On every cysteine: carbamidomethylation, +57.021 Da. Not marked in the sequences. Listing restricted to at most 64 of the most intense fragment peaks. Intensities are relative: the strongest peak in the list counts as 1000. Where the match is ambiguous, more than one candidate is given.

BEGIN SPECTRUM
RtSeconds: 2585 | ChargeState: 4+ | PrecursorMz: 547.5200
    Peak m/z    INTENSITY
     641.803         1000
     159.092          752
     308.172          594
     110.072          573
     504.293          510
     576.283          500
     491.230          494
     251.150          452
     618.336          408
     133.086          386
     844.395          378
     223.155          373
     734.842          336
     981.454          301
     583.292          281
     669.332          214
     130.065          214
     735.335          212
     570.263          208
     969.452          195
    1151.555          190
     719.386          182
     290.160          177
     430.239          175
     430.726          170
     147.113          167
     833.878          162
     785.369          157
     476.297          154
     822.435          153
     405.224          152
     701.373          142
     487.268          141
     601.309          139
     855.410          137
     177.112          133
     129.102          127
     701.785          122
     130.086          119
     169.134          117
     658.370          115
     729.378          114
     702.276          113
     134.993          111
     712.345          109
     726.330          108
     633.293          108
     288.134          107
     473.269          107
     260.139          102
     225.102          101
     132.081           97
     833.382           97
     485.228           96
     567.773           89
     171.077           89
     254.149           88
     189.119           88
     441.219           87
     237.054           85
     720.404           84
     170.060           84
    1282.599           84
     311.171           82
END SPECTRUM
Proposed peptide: HIGPVNTWMGLHDQNGPWK
Assignment confidence: 99%
Molecular formula: C99H143N29O26S
Theoretical neutral mass: 2186.0480 Da
Precursor error: +1.3 ppm
Explained intensity: 70%
Bonds covered: 13 of 18
Protein match: Asialoglycoprotein receptor 1 (ASGR1, P07306)
Residues: 204-222
Measured neutral mass: 2186.051 Da
Stretches of unproven order: H1-I2, G10-L11, D13-Q14, G16-W18
Explained peaks: immonium H = 110.072 | y1-H2O+ = 129.102 | y1-NH3+ = 130.086 | y1+ = 147.113 | immonium W = 159.092 | a2+ = 223.155 | b2+ = 251.150 | int GPV = 254.149 | int TW-CO = 260.139 | int TW = 288.134 | b3-H2O+ = 290.160 | b3+ = 308.172 | int PVN = 311.171 | b4+ = 405.224 | a5+ = 476.297 | y4+ = 487.268 | y8++ = 491.230 | b5+ = 504.293 | y10-NH3++ = 567.773 | y10++ = 576.283 | y5+ = 601.309 | b6+ = 618.336 | y11-NH3++ = 633.293 | y11++ = 641.803 | b7-H2O+ = 701.373 | y6-NH3+ = 712.345 | b7+ = 719.386 | y12-NH3++ = 726.330 | y12++ = 734.842 | y13++ = 785.369 | y14-H2O++ = 833.382 | y14-NH3++ = 833.878 | y7+ = 844.395 | y8+ = 981.454 | y10+ = 1151.555 | y11+ = 1282.599

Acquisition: The sample comes from Homo sapiens. Fragmentation | HCD.